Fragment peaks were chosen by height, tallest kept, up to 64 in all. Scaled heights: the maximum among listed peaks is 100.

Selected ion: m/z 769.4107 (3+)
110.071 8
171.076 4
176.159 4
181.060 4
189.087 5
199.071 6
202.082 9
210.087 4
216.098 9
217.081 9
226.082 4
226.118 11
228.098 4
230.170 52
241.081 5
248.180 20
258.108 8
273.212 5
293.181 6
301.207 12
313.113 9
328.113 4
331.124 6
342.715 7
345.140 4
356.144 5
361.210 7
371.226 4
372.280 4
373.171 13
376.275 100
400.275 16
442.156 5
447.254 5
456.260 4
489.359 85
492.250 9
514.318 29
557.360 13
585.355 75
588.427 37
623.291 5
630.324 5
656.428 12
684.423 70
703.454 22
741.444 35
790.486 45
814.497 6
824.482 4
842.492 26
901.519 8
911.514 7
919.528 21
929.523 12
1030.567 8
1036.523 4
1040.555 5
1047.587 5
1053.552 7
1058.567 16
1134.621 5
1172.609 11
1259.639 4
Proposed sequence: (tmt)-AVNAVGTSENSQESDVIK(tmt)
Probability correct: 0.99
Next best: none
Calculated monoisotopic mass: 2305.2167 Da | Matched intensity: 84% | Backbone bonds with an ion: 17 of 17 | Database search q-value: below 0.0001 | From protein: Myomesin 2 (MYOM2, F7AS17) | Taxon: Equus caballus | Observed mass: 2305.210 Da
Identified fragments: [(376.28, "y1"), (489.36, "y2"), (585.36, "b4"), (684.42, "b5"), (230.17, "cleaved tag"), (790.49, "y5"), (588.43, "y3"), (741.44, "b6"), (514.32, "b3"), (842.49, "b7"), (703.45, "y4"), (919.53, "y6"), (400.28, "b2"), (1058.57, "b9"), (557.36, "a4"), (301.21, "b1"), (656.43, "a5"), (929.52, "b8"), (1172.61, "b10"), (313.11, "SEN-H2O internal"), (216.10, "SQ internal"), (202.08, "NS internal"), (217.08, "SE internal"), (258.11, "QE internal"), (1030.57, "y7-NH3"), (901.52, "y6-H2O"), (911.51, "b8-H2O"), (814.50, "a7"), (331.12, "SEN internal"), (199.07, "SE-H2O internal"), (189.09, "TS internal"), (1047.59, "y7"), (1040.56, "b9-H2O"), (1134.62, "y8"), (273.21, "a1"), (345.14, "SQE internal"), (171.08, "TS-H2O internal"), (824.48, "b7-H2O"), (1259.64, "b11"), (372.28, "a2")]

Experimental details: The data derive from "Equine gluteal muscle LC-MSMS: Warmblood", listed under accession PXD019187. The sample comes from Equus caballus. Sample details: strain: Warmblood; material: gluteus medius muscle; mixed groups: myofibrillar myopathy and control horses in one TMT10 set; extract: RIPA buffer protein extract, tryptic peptides. Proteins were proteolysed with trypsin. The data come from Q Exactive HF.